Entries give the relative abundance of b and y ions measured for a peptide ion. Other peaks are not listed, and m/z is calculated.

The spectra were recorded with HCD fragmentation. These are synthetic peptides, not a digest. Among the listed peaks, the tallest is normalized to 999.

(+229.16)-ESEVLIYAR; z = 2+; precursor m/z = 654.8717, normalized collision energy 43
175.119 789 = y1
246.156 120 = y2
359.213 240 = b1
409.219 130 = y3
446.245 110 = b2
522.303 90 = y4
575.287 759 = b3
635.388 80 = y5
674.356 999 = b4
734.456 150 = y6
787.440 859 = b5
863.499 50 = y7
900.524 190 = b6
950.531 200 = y8
1063.587 20 = b7

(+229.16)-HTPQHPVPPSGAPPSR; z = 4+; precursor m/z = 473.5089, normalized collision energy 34
175.119 90 = y1
180.106 10 = y3^2
228.632 549 = y4^2
234.642 10 = b2^2
262.151 30 = y2
342.861 110 = b7^3
347.198 50 = b4^2
359.204 579 = y3
367.229 50 = b1
375.212 30 = b8^3
384.704 110 = y8^2
415.727 639 = b5^2
433.230 360 = y9^2
456.257 999 = y4
464.254 220 = b6^2
468.277 140 = b2
513.788 889 = b7^2
527.294 50 = y5
562.314 40 = b8^2
584.315 170 = y6
654.357 10 = b10^2
671.347 170 = y7
682.867 80 = b11^2
693.388 250 = b4
718.386 30 = b12^2
768.400 130 = y8
830.447 160 = b5
865.453 20 = y9
927.500 20 = b6
1026.568 290 = b7

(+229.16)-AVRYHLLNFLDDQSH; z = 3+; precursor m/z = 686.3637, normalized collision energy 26
156.077 999 = y1
243.109 350 = y2
371.167 130 = y3
428.753 30 = b5^2
485.295 60 = b6^2
486.194 200 = y4
541.837 100 = b7^2
598.859 130 = b8^2
601.221 40 = y5
672.393 190 = b9^2
714.305 20 = y6
728.935 120 = b10^2
786.448 390 = b11^2
843.962 539 = b12^2
861.374 20 = y7
907.991 350 = b13^2
951.507 450 = b14^2
1082.667 20 = b7

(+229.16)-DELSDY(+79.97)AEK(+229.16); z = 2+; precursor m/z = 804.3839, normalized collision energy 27
345.197 739 = b1
376.276 699 = y1
474.240 769 = b2
505.318 140 = y2
576.355 160 = y3
587.324 729 = b3
674.356 190 = b4
789.383 999 = b5
819.385 949 = y4
934.412 200 = y5
1021.444 659 = y6
1032.412 80 = b6
1134.528 370 = y7
1232.492 270 = b8
1263.571 140 = y8

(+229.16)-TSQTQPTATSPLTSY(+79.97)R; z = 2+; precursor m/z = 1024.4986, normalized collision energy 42
175.119 769 = y1
331.218 889 = b1
418.149 160 = y2
418.250 679 = b2
505.181 250 = y3
546.308 959 = b3
606.228 300 = y4
647.356 729 = b4
775.415 999 = b5
816.365 450 = y6
903.397 180 = y7
973.515 140 = b7
1004.445 100 = y8
1044.552 130 = b8
1075.482 140 = y9
1145.600 70 = b9
1232.632 50 = b10
1273.582 240 = y11

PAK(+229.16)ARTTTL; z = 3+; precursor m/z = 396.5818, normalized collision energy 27
132.102 340 = y1
169.097 100 = b2
233.150 100 = y2
263.681 100 = b3^2
377.250 50 = b5^2
478.298 400 = b7^2
510.324 509 = y7^2
528.822 999 = b8^2
545.843 919 = y8^2
662.383 140 = y6

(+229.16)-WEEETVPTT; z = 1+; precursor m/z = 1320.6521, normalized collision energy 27
416.250 20 = b1
545.292 40 = b2
674.335 50 = b3
803.377 120 = b4
904.425 410 = b5
1003.493 999 = b6
1100.546 20 = b7
1201.594 60 = b8

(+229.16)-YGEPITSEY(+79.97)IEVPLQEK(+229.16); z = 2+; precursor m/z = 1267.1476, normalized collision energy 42
376.276 789 = y1
393.234 440 = b1
450.255 340 = b2
505.318 280 = y2
579.298 999 = b3
633.377 320 = y3
676.350 340 = b4
789.434 290 = b5
843.514 869 = y5
890.482 150 = b6
942.582 80 = y6
1106.557 120 = b8
1349.586 70 = b9

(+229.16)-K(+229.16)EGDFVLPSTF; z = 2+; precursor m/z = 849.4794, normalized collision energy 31
166.086 30 = y1
267.134 120 = y2
354.166 30 = y3
451.219 330 = y4
518.297 260 = b5^2
564.303 80 = y5
567.832 719 = b6^2
587.428 40 = b1
624.374 999 = b7^2
672.900 50 = b8^2
716.416 100 = b9^2
766.940 40 = b10^2
888.519 160 = b4
1035.588 150 = b5
1134.656 420 = b6
1247.740 579 = b7
1431.825 10 = b9

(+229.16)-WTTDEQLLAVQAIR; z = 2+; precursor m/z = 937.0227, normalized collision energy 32
175.119 619 = y1
288.203 70 = y2
359.240 130 = y3
416.250 909 = b1
487.299 200 = y4
517.297 380 = b2
586.367 150 = y5
618.345 180 = b3
657.404 300 = y6
733.372 999 = b4
770.488 250 = y7
862.414 290 = b5
883.572 190 = y8
990.473 420 = b6
1011.631 290 = y9
1103.557 370 = b7
1140.674 769 = y10
1216.641 260 = b8
1255.700 200 = y11
1287.678 260 = b9
1356.748 310 = y12
1386.747 160 = b10
1457.796 659 = y13
1514.805 60 = b11
1585.842 50 = b12

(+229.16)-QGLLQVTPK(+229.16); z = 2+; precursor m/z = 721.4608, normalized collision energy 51
358.229 659 = b1
376.276 280 = y1
415.250 999 = b2
473.328 400 = y2
528.334 699 = b3
574.376 40 = y3
641.418 260 = b4
769.477 150 = b5

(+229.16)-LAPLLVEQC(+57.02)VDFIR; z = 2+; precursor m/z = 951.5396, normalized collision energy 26
175.119 120 = y1
288.203 20 = y2
343.254 460 = b1
414.291 999 = b2
435.271 340 = y3
511.344 20 = b3
550.298 30 = y4
624.428 110 = b4
649.367 20 = y5
737.512 140 = b5
744.898 40 = y12^2
780.416 60 = y13^2
809.397 30 = y6
836.581 130 = b6
937.456 110 = y7
965.623 100 = b7
1066.499 100 = y8
1093.682 40 = b8
1165.567 100 = y9
1278.651 60 = y10
1352.781 20 = b10
1391.735 20 = y11
1467.808 150 = b11
1488.788 519 = y12
1559.825 190 = y13
1614.876 10 = b12

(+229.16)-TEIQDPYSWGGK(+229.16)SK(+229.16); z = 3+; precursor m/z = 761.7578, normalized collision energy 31
331.218 50 = b1
376.276 40 = y1
410.786 10 = y3^2
439.297 30 = y4^2
460.260 90 = b2
463.308 40 = y2
467.808 60 = y5^2
560.848 70 = y6^2
573.345 70 = b3
604.364 80 = y7^2
685.895 20 = y8^2
701.403 60 = b4
734.422 999 = y9^2
791.935 50 = y10^2
816.430 639 = b5
855.964 50 = y11^2
877.587 20 = y4
910.983 20 = b12^2
912.506 60 = y12^2
934.609 100 = y5
954.499 10 = b13^2
977.028 40 = y13^2
1076.546 30 = b7
1120.688 30 = y6
1163.578 30 = b8
1207.720 40 = y7
1349.657 10 = b9
1370.783 10 = y8
1467.836 30 = y9

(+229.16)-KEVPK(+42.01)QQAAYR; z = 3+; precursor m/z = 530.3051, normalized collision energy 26
175.119 320 = y1
244.158 20 = b2^2
338.182 10 = y2
409.219 30 = y3
427.271 20 = b5^2
480.257 50 = y4
487.308 310 = b2
491.300 30 = b6^2
502.270 999 = y8^2
551.804 30 = y9^2
555.329 30 = b7^2
586.376 480 = b3
590.848 20 = b8^2
608.315 70 = y5
736.374 90 = y6
906.479 20 = y7
1003.532 100 = y8